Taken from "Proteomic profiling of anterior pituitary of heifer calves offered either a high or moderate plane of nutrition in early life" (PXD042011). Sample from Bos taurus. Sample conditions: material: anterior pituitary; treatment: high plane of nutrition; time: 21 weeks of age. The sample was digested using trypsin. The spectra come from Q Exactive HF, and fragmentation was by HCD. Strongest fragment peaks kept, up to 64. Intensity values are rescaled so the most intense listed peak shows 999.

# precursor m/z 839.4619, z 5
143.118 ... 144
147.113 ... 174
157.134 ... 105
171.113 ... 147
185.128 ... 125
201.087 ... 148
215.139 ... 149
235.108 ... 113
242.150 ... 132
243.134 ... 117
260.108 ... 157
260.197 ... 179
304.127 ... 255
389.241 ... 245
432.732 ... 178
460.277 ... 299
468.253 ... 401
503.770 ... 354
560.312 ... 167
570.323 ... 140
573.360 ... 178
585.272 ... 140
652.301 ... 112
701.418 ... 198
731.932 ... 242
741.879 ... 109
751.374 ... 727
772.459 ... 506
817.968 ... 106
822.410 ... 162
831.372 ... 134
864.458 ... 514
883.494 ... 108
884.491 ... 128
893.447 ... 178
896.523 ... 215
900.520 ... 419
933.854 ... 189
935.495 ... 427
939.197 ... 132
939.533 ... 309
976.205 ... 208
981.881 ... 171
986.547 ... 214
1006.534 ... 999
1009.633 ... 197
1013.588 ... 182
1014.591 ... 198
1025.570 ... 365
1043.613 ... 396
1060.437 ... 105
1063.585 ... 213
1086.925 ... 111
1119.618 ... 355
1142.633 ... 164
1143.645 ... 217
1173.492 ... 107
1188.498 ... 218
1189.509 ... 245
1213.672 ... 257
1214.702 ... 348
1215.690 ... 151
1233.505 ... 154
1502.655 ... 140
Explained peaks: 817.968: y15^2; 1043.613: y19^2; 939.197: y26^3; 981.881: y27^3 +Q; 1025.570: y28^3 +M; 751.374: b8; 864.458: b9 +I; 432.732: b9^2; 935.495: b10 +A; 468.253: b10^2; 1006.534: b11 +A; 503.770: b11^2; 1119.618: b12 +I; 560.312: b12^2; 242.150: internal-GAI; 939.533: y26^3 13C
Putative peptide: VGHLSEGAIAAIMQQGDTSIKPILQVINIRPITTGNSPPR
Estimated probability: 0.90
Could also be: -
Chemical formula: C183H310N54O56S
Monoisotopic mass: 4192.2790 Da
Share of listed intensity explained: 39%
Cleavages seen: 9 of 39
Protein match: Replication protein A subunit (RPA1, Q0VCV0)
Location: 2-41
Organism: Bos taurus
Observed mass: 4192.273 Da
Order not fixed by the main ion series: V1-A8, Q15-K21, P22-Q25, V26-R40
Probably co-isolated: LEGDSTDLNDQIAELQAQIAELK, 3+, precursor 838.76. Ions: 147.113: y1; 243.134: b2; 260.197: y2; 389.241: y3; 460.277: y4; 573.360: y5; 701.418: y6; 772.459: y7; 831.372: b8; 900.520: y8; 1060.437: b10; 1188.498: b11; 1213.672: y11